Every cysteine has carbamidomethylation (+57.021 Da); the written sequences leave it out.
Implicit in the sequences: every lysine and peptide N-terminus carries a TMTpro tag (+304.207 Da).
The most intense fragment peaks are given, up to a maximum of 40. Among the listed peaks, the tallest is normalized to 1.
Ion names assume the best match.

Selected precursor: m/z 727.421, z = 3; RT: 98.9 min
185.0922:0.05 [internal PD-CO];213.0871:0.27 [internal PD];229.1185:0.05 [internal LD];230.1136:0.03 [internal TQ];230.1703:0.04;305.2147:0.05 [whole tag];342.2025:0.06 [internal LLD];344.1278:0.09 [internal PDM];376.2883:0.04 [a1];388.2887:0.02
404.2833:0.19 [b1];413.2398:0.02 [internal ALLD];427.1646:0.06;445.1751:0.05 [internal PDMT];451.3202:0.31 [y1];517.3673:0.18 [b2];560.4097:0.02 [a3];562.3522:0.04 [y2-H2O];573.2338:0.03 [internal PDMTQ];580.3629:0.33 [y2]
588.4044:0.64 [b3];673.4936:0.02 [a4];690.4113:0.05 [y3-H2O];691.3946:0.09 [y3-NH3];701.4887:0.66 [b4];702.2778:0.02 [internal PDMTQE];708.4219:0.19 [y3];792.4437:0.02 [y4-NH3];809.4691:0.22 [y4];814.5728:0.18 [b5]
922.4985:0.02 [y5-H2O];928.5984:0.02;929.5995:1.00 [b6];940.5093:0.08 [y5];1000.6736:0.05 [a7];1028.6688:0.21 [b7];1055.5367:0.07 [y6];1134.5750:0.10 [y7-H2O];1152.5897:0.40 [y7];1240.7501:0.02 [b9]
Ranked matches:
1. VLALLDVPDMTQEK (prob. 99%)
Modified residues: only the fixed ones; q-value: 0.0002; Protein: Golgi-resident adenosine 3',5'-bisphosphate 3'-phosphatase (Bpnt2, D4AD37); Position in protein: 271-284; Taxon: Rattus norvegicus

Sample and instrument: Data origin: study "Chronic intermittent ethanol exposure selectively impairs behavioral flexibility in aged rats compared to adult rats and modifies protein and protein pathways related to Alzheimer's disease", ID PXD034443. The sample derives from Rattus norvegicus. Recorded for this sample: material: hippocampus; time: young adult (8 weeks old at start); tmt mix: ethanol gavage and water gavage rats; fraction: 11. enzyme=trypsin. For these measurements the instrument was Q Exactive HF.